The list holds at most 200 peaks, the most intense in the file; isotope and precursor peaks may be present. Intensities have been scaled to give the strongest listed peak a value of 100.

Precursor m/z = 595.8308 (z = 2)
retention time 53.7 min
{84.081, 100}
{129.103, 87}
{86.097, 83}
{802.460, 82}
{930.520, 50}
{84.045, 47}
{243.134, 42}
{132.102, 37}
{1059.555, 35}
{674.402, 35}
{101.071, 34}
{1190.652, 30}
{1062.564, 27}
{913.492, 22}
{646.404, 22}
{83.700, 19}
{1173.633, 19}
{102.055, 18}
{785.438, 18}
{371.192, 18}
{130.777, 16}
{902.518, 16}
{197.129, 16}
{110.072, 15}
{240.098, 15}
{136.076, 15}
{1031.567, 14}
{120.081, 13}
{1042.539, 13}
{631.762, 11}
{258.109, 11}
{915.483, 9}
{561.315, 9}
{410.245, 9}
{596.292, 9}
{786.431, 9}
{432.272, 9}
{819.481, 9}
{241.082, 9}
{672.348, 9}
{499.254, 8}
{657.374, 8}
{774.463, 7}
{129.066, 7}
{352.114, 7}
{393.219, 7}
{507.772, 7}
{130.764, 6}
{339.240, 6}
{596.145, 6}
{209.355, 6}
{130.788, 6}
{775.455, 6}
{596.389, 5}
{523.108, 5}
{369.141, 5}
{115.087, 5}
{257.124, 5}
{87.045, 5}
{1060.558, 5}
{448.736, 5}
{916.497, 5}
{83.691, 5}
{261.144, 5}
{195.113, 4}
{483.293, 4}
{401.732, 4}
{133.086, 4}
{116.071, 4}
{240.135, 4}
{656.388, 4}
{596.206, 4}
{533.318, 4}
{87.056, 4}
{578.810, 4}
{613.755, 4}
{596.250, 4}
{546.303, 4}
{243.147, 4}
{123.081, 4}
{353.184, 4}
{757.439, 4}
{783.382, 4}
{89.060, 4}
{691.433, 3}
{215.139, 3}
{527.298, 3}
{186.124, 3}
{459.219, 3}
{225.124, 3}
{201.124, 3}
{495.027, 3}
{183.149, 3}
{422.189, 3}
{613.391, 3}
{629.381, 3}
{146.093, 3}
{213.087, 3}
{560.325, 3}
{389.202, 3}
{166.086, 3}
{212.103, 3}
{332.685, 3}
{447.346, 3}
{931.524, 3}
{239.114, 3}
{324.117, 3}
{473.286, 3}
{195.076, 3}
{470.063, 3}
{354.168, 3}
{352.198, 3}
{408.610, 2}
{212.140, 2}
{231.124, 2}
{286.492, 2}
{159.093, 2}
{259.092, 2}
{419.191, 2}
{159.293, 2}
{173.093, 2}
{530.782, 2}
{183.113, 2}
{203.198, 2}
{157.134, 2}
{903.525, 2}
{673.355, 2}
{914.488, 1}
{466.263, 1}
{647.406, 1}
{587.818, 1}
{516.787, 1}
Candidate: KFREIQQEL 99%
Modified residues: none; Formula: C53H87N15O16; Share of listed intensity explained: 63%; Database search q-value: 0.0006; Source protein: Protein SON (SON, P18583); Organism: Homo sapiens; Observed mass: 1189.647 Da; Residues the ladder does not order: none
Peak labels: 84.05 is Imm-E-H2O | 84.08 is Imm-K-NH3 | 86.10 is Imm-L/I | 101.07 is Imm-Q | 102.06 is Imm-E | 120.08 is Imm-F | 132.10 is y1 | 240.10 is internal QE-H2O | 243.13 is y2-H2O | 257.12 is internal QQ | 258.11 is internal QE | 261.14 is y2 | 371.19 is y3-H2O | 389.20 is y3 | 393.22 is b6-NH3++ | 401.73 is b6++ | 432.27 is b3 | 499.25 is y4-H2O | 527.30 is internal REIQ | 533.32 is a4 | 546.30 is internal FREI | 561.32 is b4 | 646.40 is a5 | 647.41 is a5 iso1 | 656.39 is b5-H2O | 657.37 is b5-NH3 | 674.40 is b5 | 774.46 is a6 | 785.44 is b6-NH3 | 802.46 is b6 | 902.52 is a7 | 903.53 is a7 iso1 | 913.49 is b7-NH3 | 914.49 is b7-NH3 iso1 | 915.48 is y7 | 930.52 is b7 | 931.52 is b7 iso1 | 1031.57 is a8 | 1042.54 is b8-NH3 | 1059.56 is b8 | 1060.56 is b8 iso1 | 1062.56 is y8 | 1190.65 is precursor

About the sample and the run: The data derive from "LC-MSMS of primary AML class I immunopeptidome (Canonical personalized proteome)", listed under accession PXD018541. The material is from Homo sapiens. Experimental condition: material: leukemic blasts; clinical group: acute myeloid leukemia; extract: MHC class I peptides. Protease treatment was omitted before the peptides were measured. The measurements were made on Q Exactive HF.